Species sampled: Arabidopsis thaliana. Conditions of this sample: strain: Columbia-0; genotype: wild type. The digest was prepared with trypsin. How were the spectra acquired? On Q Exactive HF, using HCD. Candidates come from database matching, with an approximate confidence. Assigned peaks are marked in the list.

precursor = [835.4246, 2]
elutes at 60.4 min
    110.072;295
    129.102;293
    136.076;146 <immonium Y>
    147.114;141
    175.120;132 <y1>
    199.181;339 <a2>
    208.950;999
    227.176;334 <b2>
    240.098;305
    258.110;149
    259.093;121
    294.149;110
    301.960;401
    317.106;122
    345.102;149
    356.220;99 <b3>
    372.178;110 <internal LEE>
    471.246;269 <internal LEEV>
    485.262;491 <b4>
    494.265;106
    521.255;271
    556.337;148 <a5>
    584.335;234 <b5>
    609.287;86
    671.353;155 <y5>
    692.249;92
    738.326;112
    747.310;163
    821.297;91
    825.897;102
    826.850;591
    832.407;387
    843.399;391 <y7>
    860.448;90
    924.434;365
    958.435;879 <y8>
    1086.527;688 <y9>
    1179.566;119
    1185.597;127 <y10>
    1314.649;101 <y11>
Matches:
1. ILEEVKN(deam)GDYVAYR 99%
PTMs: deamidation on N7
Molecular formula: C75H116N18O25
Calculated monoisotopic mass: 1668.8359 Da
Error: -0.8 ppm
Share of listed intensity explained: 45%
Bonds covered: 8 of 13
Neutral mass: 1668.835 Da
Order not fixed by the main ion series: G8-D9, Y10-Y13